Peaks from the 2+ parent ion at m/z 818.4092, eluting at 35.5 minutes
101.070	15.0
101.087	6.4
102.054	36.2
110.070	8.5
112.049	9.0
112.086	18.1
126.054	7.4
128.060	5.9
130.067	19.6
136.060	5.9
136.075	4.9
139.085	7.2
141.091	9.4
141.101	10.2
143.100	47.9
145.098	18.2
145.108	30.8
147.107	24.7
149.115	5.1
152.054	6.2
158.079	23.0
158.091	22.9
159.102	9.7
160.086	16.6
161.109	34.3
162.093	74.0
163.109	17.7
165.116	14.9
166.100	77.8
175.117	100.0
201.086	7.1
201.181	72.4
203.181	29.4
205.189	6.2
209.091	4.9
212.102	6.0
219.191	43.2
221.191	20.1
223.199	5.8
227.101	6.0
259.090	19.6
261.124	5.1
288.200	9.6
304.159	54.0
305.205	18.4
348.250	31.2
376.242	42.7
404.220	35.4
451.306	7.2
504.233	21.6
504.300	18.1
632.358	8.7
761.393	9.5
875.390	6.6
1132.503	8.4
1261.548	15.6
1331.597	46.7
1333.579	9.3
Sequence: (itraq8)-AQQELEEAEER
How sure: very strong
Not ruled out: none
Mods: an iTRAQ 8-plex tag on the N-terminus | Theoretical neutral mass: 1634.8054 Da | Mass error: -1.0 ppm | Explained intensity: 31% | Order not shown by the fragments: L5-E7, A8-E9
Assignments: 101.07 [immonium Q], 102.05 [immonium E], 112.09 [immonium R-NH3], 158.09 [y1-NH3], 175.12 [y1], 304.16 [y2], 348.25 [a1], 376.24 [b1], 504.23 [y4], 504.30 [b2], 632.36 [b3], 761.39 [b4], 875.39 [y7], 1132.50 [y9]

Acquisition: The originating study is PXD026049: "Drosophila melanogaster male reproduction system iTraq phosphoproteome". Derived from Drosophila melanogaster. Recorded for this sample: material: male reproductive system (testis, accessory gland, ejaculatory duct, ejaculatory bulb); extract: TiO2 phosphopeptide enrichment; mixed conditions: Wolbachia wMel-infected and uninfected males, 3 replicates each. The protease here was trypsin. The mass spectrometer used was Q Exactive HF, with HCD as the fragmentation method.